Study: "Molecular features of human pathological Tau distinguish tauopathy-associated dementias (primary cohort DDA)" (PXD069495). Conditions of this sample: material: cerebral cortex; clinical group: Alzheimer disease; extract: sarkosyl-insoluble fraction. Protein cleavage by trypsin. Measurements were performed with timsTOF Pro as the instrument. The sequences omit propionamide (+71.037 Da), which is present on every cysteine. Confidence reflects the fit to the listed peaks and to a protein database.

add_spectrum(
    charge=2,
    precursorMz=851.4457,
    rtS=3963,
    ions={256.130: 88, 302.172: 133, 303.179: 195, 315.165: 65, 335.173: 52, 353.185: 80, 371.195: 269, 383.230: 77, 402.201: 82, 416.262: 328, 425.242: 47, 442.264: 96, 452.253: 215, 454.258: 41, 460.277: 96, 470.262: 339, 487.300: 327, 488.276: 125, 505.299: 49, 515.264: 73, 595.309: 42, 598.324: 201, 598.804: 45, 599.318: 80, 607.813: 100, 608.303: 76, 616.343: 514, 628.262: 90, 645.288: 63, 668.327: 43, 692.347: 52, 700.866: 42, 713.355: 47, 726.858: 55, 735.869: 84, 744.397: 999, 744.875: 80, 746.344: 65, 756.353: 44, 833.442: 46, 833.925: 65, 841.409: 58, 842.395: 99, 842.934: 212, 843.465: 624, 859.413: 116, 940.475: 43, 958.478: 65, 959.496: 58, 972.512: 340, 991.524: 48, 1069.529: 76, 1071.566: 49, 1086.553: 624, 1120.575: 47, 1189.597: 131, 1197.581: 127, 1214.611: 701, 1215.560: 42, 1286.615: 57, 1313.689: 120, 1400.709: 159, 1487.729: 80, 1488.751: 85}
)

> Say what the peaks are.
[(303.179, "y2 +QR"), (416.262, "y3 +L"), (487.300, "y4 +A"), (616.343, "y5 +E"), (744.397, "y6 +Q"), (843.465, "y7 +V"), (972.512, "y8 +E"), (1214.611, "y10 +QN"), (607.813, "y10++"), (1313.689, "y11 +V"), (1400.709, "y12 +S"), (700.866, "y12++"), (1487.729, "y13 +S"), (302.172, "b3 +TLS"), (488.276, "b5 +SV"), (859.413, "b8 +QNE"), (958.478, "b9 +V"), (1086.553, "b10 +Q"), (1286.615, "b12 +EA"), (599.318, "y5-NH3"), (598.804, "y10-H2O++"), (692.347, "y12-NH3++"), (735.869, "y13-NH3++"), (371.195, "b4-H2O"), (470.262, "b5-H2O"), (598.324, "b6-H2O"), (713.355, "b7-NH3"), (841.409, "b8-H2O"), (842.395, "b8-NH3"), (940.475, "b9-H2O"), (1069.529, "b10-NH3"), (1197.581, "b11-H2O"), (460.277, "a5"), (842.934, "precursor-NH3++"), (315.165, "int SVQ"), (402.201, "int SSVQ")]

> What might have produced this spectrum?
TLSSVQNEVQEALQR [confident]

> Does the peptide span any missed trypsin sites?
No site was missed.

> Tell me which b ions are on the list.
b3, b5, b8, b9, b10 and b12.

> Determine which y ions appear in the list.
y2, y3, y4, y5, y6, y7, y8, y10, y11, y12 and y13.

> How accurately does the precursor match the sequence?
That is an error of +4.4 ppm, since the calculated m/z is 851.4419.